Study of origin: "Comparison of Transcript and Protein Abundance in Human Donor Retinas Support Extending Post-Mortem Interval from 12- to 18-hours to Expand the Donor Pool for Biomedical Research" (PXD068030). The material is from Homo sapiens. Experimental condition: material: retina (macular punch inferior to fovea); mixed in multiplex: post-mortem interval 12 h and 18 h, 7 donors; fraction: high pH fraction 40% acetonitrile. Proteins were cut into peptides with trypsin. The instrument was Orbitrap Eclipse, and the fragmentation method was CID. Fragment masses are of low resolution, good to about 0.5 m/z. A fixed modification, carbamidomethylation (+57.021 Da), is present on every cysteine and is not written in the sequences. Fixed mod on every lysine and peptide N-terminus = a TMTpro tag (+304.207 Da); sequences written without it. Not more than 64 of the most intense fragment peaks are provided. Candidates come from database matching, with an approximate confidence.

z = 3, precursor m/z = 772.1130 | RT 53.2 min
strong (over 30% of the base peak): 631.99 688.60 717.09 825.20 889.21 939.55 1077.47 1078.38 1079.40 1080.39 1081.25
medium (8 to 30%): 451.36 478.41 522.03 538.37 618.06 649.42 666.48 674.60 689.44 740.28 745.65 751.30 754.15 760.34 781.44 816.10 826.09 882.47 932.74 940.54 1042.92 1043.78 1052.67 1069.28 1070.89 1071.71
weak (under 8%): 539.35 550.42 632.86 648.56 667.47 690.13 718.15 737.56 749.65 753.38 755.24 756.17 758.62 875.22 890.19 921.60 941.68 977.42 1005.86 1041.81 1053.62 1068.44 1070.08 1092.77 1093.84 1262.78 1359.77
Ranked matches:
- KAFSGYLGTDQSK [99%]
Modified residues: only the fixed ones
Chemical formula: C86[13C]21H171N19[15N]6O30
Precursor mass error: +0.9 ppm
Explained intensity: 50%
Cleavages seen: 12 of 12
Taxon: Homo sapiens
Precursor neutral mass: 2313.317 Da
Order not fixed by the main ion series: none
Assigned peaks:
y1 +K 451.36
y2 +S 538.37
y3 +Q 666.48
y4 +D 781.44
y5 +T 882.47
y6 +G 939.55
y7 +L 1052.67
y10 +SGY 1359.77
y11²⁺ +F 754.15
b1 +K 737.56
b3²⁺ +AF 478.41
b4²⁺ +S 522.03
b5²⁺ +G 550.42
b6 +Y 1262.78
b6²⁺ 631.99
b7²⁺ +L 688.60
b8²⁺ +G 717.09
b10²⁺ +TD 825.20
b11²⁺ +Q 889.21
b12²⁺ +S 932.74
y3-NH3 649.42
y6-H2O 921.60
b9-H2O²⁺ 758.62
b10-H2O²⁺ 816.10
a5 1071.71
y2 13C 539.35
y3 13C 667.47
y6 13C 940.54
y7 13C 1053.62